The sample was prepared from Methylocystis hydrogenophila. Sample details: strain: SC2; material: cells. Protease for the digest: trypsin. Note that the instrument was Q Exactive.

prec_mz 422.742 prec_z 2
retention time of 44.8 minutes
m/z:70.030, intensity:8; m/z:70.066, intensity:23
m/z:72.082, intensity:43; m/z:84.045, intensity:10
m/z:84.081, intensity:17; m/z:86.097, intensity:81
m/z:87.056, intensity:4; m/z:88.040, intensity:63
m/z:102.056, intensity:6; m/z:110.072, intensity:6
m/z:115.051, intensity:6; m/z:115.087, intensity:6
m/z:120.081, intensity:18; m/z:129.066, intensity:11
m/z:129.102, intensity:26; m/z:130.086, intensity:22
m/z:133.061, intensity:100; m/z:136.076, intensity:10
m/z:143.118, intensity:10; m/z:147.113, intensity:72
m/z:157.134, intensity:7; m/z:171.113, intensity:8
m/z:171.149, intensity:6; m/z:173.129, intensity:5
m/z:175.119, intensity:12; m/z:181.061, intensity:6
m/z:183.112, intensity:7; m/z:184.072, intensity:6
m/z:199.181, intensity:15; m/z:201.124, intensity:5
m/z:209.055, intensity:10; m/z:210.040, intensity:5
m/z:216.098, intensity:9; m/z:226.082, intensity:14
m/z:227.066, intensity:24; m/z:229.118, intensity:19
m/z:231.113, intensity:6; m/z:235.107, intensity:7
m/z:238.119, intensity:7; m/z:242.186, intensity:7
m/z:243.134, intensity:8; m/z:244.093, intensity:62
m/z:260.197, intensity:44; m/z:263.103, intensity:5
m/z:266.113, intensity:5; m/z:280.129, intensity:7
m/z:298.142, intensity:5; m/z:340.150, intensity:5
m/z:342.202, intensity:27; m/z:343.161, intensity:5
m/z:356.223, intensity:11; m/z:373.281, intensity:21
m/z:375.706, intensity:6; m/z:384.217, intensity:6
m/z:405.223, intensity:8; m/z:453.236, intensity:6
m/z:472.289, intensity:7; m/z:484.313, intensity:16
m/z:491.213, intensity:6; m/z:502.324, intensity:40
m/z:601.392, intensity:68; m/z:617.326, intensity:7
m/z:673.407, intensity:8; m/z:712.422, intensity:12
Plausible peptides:
* DQVELLK (confidence 0.99)
PTMs: none | Elemental formula: C37H65N9O13 | Intensity explained: 65% | Cleavages seen: 5 of 6 | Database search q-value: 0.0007 | Neutral mass: 843.469 Da
Identified fragments:
m/z:70.030, intensity:8, ion:?; m/z:70.066, intensity:23, ion:?
m/z:72.082, intensity:43, ion:imm. V; m/z:84.045, intensity:10, ion:imm. E-H2O
m/z:84.081, intensity:17, ion:imm. K-NH3; m/z:86.097, intensity:81, ion:imm. L/I
m/z:87.056, intensity:4, ion:?; m/z:88.040, intensity:63, ion:a1
m/z:102.056, intensity:6, ion:imm. E; m/z:110.072, intensity:6, ion:?
m/z:115.051, intensity:6, ion:?; m/z:115.087, intensity:6, ion:?
m/z:120.081, intensity:18, ion:?; m/z:129.066, intensity:11, ion:?
m/z:129.102, intensity:26, ion:y1-H2O; m/z:130.086, intensity:22, ion:y1-NH3
m/z:133.061, intensity:100, ion:?; m/z:136.076, intensity:10, ion:?
m/z:143.118, intensity:10, ion:?; m/z:147.113, intensity:72, ion:y1
m/z:157.134, intensity:7, ion:?; m/z:171.113, intensity:8, ion:?
m/z:171.149, intensity:6, ion:?; m/z:173.129, intensity:5, ion:?
m/z:175.119, intensity:12, ion:?; m/z:181.061, intensity:6, ion:?
m/z:183.112, intensity:7, ion:?; m/z:184.072, intensity:6, ion:?
m/z:199.181, intensity:15, ion:?; m/z:201.124, intensity:5, ion:internal VE-CO
m/z:209.055, intensity:10, ion:?; m/z:210.040, intensity:5, ion:?
m/z:216.098, intensity:9, ion:a2; m/z:226.082, intensity:14, ion:b2-H2O
m/z:227.066, intensity:24, ion:b2-NH3; m/z:229.118, intensity:19, ion:internal VE
m/z:231.113, intensity:6, ion:?; m/z:235.107, intensity:7, ion:?
m/z:238.119, intensity:7, ion:?; m/z:242.186, intensity:7, ion:y2-H2O
m/z:243.134, intensity:8, ion:internal EL; m/z:244.093, intensity:62, ion:b2
m/z:260.197, intensity:44, ion:y2; m/z:263.103, intensity:5, ion:?
m/z:266.113, intensity:5, ion:?; m/z:280.129, intensity:7, ion:?
m/z:298.142, intensity:5, ion:?; m/z:340.150, intensity:5, ion:?
m/z:342.202, intensity:27, ion:internal VEL; m/z:343.161, intensity:5, ion:b3
m/z:356.223, intensity:11, ion:y6-H2O++; m/z:373.281, intensity:21, ion:y3
m/z:375.706, intensity:6, ion:?; m/z:384.217, intensity:6, ion:?
m/z:405.223, intensity:8, ion:?; m/z:453.236, intensity:6, ion:?
m/z:472.289, intensity:7, ion:?; m/z:484.313, intensity:16, ion:y4-H2O
m/z:491.213, intensity:6, ion:?; m/z:502.324, intensity:40, ion:y4
m/z:601.392, intensity:68, ion:y5; m/z:617.326, intensity:7, ion:?
m/z:673.407, intensity:8, ion:?; m/z:712.422, intensity:12, ion:y6-NH3